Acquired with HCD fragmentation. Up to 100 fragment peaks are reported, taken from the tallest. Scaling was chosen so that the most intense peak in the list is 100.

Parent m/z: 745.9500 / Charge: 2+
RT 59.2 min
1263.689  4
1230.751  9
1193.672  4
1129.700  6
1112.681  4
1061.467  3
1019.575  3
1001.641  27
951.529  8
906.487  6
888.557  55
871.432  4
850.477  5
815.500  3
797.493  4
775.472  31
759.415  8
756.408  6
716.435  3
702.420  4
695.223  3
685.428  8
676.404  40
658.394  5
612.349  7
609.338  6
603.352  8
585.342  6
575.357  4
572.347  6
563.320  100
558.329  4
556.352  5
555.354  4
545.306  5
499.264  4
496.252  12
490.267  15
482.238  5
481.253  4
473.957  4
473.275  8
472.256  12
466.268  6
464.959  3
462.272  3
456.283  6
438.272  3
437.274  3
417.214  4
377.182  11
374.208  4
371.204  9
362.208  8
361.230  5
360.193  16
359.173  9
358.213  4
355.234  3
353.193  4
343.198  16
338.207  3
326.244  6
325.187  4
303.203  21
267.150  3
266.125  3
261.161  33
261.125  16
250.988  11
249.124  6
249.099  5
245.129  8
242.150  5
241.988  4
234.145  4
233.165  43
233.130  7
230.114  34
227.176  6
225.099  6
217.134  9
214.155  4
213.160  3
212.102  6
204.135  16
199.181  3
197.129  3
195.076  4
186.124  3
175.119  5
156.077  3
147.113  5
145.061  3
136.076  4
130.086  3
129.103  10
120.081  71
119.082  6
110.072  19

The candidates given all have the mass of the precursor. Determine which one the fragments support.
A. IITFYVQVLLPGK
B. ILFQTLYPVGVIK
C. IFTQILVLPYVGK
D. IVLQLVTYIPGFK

Select C (IFTQILVLPYVGK).

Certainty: 0.90
Ion assignments: 120.081 (immonium F), 129.103 (y1-H2O), 130.086 (y1-NH3), 136.076 (immonium Y), 147.113 (y1), 186.124 (y2-H2O), 199.181 (int(IL-CO)), 204.135 (y2), 212.102 (int(TQ-H2O)), 213.160 (int(LV)), 214.155 (int(QI-CO)), 227.176 (int(IL)), 230.114 (int(TQ)), 233.130 (int(PY-CO)), 233.165 (a2), 242.150 (int(QI)), 249.124 (int(FT)), 261.125 (int(PY)), 261.161 (b2), 303.203 (y3), 325.187 (int(TQI-H2O)), 326.244 (int(ILV)), 343.198 (int(TQI)), 355.234 (int(QIL)), 359.173 (int(FTQ-H2O)), 360.193 (int(PYV)), 362.208 (b3), 374.208 (int(LPY)), 377.182 (int(FTQ)), 417.214 (int(PYVG)), 456.283 (int(TQIL)), 462.272 (a4), 466.268 (y4), 472.256 (b4-H2O), 473.275 (int(VLPY)), 490.267 (b4), 563.320 (y5), 575.357 (a5), 585.342 (b5-H2O), 603.352 (b5), 676.404 (y6), 716.435 (b6), 775.472 (y7), 797.493 (b7-H2O), 815.500 (b7), 888.557 (y8), 1001.641 (y9), 1112.681 (y10-NH3), 1129.700 (y10), 1230.751 (y11)